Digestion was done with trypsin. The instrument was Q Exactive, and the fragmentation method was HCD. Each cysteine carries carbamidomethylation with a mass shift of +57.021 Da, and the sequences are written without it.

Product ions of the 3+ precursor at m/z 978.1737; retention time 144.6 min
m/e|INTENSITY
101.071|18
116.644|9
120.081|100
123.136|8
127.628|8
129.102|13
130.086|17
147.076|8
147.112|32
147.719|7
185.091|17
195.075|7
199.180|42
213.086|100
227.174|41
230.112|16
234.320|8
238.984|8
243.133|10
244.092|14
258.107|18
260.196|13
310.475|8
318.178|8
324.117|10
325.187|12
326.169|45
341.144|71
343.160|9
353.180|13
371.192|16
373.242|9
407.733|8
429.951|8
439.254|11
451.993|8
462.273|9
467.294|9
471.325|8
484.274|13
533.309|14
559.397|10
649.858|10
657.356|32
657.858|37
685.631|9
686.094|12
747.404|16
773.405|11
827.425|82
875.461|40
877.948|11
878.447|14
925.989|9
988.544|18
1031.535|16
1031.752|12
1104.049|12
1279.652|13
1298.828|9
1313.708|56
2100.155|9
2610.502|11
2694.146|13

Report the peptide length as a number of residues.
Peptide length = 26 residues.

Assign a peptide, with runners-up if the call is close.
IIEQIETGFFTPDQPDLLQDVAMALK (secure, 99%)

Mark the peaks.
101.071: immonium Q; 120.081: immonium F; 129.102: y1-H2O; 130.086: y1-NH3; 147.112: y1; 185.091: int. PD-CO; 199.180: a2; 213.086: int. PD; 227.174: b2; 230.112: int. EQ-CO; 243.133: int. IE; 244.092: int. DQ; 258.107: int. EQ; 260.196: y2; 326.169: int. PDL; 341.144: int. PDQ; 343.160: int. QDV; 353.180: int. IEQ-H2O; 371.192: int. IEQ; 439.254: int. PDLL; 462.273: y4; 484.274: b4; 533.309: y5; 657.356: y12 2+; 657.858: y12 2+ isotope; 747.404: y7; 827.425: y15 2+; 875.461: y8; 877.948: y16 2+; 878.447: y16 2+ isotope; 988.544: y9; 1031.535: b9; 1104.049: y20 2+; 1279.652: b11; 1313.708: y12

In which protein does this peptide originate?
Alpha-1,4 glucan phosphorylase (bma-pygl-1, A0A0K0JKZ9), residues 745 to 770.